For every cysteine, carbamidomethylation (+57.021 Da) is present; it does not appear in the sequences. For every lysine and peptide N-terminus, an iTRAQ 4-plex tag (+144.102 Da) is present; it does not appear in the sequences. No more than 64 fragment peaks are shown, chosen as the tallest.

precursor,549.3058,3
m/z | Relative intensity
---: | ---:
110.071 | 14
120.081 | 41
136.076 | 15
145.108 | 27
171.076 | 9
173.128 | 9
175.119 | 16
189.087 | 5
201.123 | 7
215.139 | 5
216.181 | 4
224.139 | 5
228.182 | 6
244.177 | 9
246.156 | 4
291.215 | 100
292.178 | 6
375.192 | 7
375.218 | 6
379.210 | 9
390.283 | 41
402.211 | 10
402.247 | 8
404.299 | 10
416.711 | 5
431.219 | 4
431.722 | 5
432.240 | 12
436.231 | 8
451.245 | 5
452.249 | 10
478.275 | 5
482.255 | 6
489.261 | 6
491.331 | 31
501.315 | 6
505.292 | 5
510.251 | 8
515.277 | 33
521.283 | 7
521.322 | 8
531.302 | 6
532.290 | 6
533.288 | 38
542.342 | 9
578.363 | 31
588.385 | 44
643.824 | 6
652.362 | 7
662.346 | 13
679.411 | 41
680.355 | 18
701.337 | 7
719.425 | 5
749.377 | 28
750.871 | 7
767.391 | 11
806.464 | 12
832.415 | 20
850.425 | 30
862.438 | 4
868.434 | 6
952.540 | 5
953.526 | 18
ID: VMGTFSTVTSTVK
Certainty: 0.99
Calculated mass: 1644.9000 Da; Precursor error: -2.7 ppm; From protein: Signal recognition particle receptor subunit alpha (Srpra, Q9DBG7); Protein's organism: Mus musculus; Measured neutral mass: 1644.896 Da
Fragment assignments: immonium F at 120.081; tag ion at 145.108; ST-H2O internal at 171.076; TV-CO internal at 173.128; ST internal at 189.087; TV internal at 201.123; a1 at 216.181; b1 at 244.177; y1 at 291.215; b2 at 375.218; y2 at 390.283; b3 at 432.240; y3 at 491.331; a4 at 505.292; b4-H2O at 515.277; b4 at 533.288; y4 at 578.363; a5 at 652.362; b5-H2O at 662.346; y5 at 679.411; b5 at 680.355; b6-H2O at 749.377; b6 at 767.391; b7-H2O at 850.425; b7 at 868.434

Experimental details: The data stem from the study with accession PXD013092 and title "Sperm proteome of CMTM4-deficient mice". Material from Mus musculus was analysed. The sample: material: sperm; itraq mix: Cmtm4 knockout and wild type. Protein digestion was performed with trypsin. MS instrument: Q Exactive.